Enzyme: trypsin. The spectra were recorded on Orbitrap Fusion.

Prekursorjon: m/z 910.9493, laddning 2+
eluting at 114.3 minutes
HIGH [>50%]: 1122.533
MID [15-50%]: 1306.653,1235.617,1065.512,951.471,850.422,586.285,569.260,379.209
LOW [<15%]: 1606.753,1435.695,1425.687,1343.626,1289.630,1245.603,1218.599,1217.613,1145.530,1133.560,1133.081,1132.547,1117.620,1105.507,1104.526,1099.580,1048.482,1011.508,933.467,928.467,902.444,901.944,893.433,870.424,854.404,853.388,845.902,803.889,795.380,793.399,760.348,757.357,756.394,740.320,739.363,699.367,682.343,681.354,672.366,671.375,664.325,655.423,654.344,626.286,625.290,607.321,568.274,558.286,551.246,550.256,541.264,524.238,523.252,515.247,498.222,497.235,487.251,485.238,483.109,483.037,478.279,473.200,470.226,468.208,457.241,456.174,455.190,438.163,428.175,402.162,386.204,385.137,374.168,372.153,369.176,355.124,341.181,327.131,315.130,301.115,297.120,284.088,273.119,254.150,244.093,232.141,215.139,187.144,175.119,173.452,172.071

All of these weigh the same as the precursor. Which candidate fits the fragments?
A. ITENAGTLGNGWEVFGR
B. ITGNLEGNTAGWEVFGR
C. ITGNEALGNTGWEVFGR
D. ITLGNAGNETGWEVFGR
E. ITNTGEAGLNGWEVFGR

C

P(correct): 99%
Fragment annotation: 175.119: y1+ +R, 232.141: y2+ +G, 379.209: y3+ +F, 478.279: y4+ +V, 607.321: y5+ +E, 793.399: y6+ +W, 850.422: y7+ +G, 951.471: y8+ +T, 1065.512: y9+ +N, 1122.533: y10+ +G, 1235.617: y11+ +L, 1306.653: y12+ +A, 1435.695: y13+ +E, 1606.753: y15+ +GN, 803.889: y15++, 854.404: y16++ +T, 215.139: b2+ +IT, 386.204: b4+ +GN, 515.247: b5+ +E, 586.285: b6+ +A, 699.367: b7+ +L, 756.394: b8+ +G, 870.424: b9+ +N, 1343.626: b13+, 933.467: y8-H2O+, 1048.482: y9-NH3+, 1104.526: y10-H2O+, 1105.507: y10-NH3+, 1217.613: y11-H2O+, 1218.599: y11-NH3+, 1289.630: y12-NH3+, 845.902: y16-NH3++, 254.150: b3-H2O+, 369.176: b4-NH3+, 497.235: b5-H2O+, 498.222: b5-NH3+, 568.274: b6-H2O+, 569.260: b6-NH3+, 681.354: b7-H2O+, 682.343: b7-NH3+, 739.363: b8-NH3+, 187.144: a2+, 487.251: a5+, 558.286: a6+, 671.375: a7+, 901.944: prec-H2O++, 902.444: prec-NH3++, 172.071: GN internal, 244.093: NE internal, 273.119: TGN internal, 297.120: NEA-H2O internal, 301.115: GNE internal, 315.130: NEA internal, 372.153: GNEA internal, 402.162: TGNE internal